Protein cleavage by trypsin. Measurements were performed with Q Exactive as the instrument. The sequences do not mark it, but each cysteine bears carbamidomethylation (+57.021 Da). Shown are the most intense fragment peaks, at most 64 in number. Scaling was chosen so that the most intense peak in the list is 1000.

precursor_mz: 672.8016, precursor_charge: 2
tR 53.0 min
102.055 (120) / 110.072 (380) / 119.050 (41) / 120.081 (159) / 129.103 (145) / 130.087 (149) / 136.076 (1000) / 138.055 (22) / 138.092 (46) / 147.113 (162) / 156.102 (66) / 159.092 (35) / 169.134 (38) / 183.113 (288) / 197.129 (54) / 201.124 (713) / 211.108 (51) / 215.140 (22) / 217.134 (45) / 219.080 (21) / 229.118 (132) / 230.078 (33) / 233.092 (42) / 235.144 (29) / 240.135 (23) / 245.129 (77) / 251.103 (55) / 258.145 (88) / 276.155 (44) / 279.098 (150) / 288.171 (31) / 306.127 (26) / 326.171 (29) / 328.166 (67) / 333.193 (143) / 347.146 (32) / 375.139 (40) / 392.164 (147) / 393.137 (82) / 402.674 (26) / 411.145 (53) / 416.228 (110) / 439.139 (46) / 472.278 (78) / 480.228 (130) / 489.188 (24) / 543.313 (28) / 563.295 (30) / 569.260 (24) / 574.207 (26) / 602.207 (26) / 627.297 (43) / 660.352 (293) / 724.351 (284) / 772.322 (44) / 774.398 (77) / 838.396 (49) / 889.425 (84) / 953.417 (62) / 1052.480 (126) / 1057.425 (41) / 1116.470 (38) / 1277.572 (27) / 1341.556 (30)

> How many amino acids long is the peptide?
It contains 10 residues.

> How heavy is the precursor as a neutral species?
1343.589 Da = 2 × (m/z − 1.00728).

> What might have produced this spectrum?
1. EVYDNPFM[+15.9949]WK | 0.99

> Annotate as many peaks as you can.
102.06	a1
120.08	imm(F)
129.10	y1-H2O
130.09	y1-NH3
136.08	imm(Y)
147.11	y1
159.09	imm(W)
201.12	a2
211.11	b2-H2O
217.13	internal PF-CO
229.12	b2
230.08	internal DN
245.13	internal PF
251.10	internal YD-CO
279.10	internal YD
333.19	y2
392.16	internal PFM[+15.9949]
416.23	y3-CH4SO
480.23	y3
563.30	y4-CH4SO
627.30	y4
660.35	y5-CH4SO
724.35	y5
774.40	y6-CH4SO
838.40	y6
889.43	y7-CH4SO
953.42	y7
1052.48	y8-CH4SO

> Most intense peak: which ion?
The annotation at m/z 136.076 is imm(Y), which stands for the immonium ion of tyrosine.

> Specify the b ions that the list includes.
b2.

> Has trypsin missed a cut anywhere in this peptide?
It has none.

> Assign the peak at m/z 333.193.
You are looking at y2 at m/z 333.193, which corresponds to the last 2 residues (WK), charge 1+.